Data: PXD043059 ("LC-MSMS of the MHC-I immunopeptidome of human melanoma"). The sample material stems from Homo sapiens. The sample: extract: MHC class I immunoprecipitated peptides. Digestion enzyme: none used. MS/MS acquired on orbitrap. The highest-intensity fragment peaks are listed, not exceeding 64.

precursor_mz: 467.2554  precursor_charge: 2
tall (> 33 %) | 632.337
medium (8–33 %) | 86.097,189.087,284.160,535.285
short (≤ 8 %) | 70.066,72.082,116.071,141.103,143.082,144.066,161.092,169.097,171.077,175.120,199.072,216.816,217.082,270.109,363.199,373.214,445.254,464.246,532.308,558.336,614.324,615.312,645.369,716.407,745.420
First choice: STLPATSTR (firm)
Molecular formula: C38H68N12O15 | Intensity explained: 88% | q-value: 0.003 | Residues the ladder does not order: S1-T2, S7-T8
Annotation:
70.066 → P immonium
86.097 → L/I immonium
141.103 → internal PA-CO
161.092 → a2+
169.097 → internal PA
171.077 → b2-H2O+
175.120 → y1+
189.087 → b2+
284.160 → b3-H2O+
363.199 → y3+
373.214 → y7++
464.246 → y4+
535.285 → y5+
614.324 → y6-H2O+
615.312 → y6-NH3+
632.337 → y6+
745.420 → y7+